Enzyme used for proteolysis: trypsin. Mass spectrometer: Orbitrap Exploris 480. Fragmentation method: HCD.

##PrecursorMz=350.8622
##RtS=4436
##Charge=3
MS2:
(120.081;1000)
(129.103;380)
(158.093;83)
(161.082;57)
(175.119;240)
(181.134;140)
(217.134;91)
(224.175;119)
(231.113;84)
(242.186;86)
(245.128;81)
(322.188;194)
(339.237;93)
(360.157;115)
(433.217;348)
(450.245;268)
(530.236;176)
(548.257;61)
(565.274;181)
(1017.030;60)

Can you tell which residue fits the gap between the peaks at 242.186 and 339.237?
The residue mass of proline (P) is 97.053, which matches the gap of 97.051.

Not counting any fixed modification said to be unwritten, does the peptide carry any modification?
None to report.

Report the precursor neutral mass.
1049.565 Da, found by subtracting 1.00728 from the m/z and multiplying the difference by 3.

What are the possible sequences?
KLPFDQFR
Reliability: 99%

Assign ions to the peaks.
immonium F 120.081, y1-NH3+ 158.093, y1+ 175.119, int PF-CO 217.134, b2-H2O+ 224.175, b2+ 242.186, int PF 245.128, y2+ 322.188, b3+ 339.237, int PFD 360.157, y3-NH3+ 433.217, y3+ 450.245, y4+ 565.274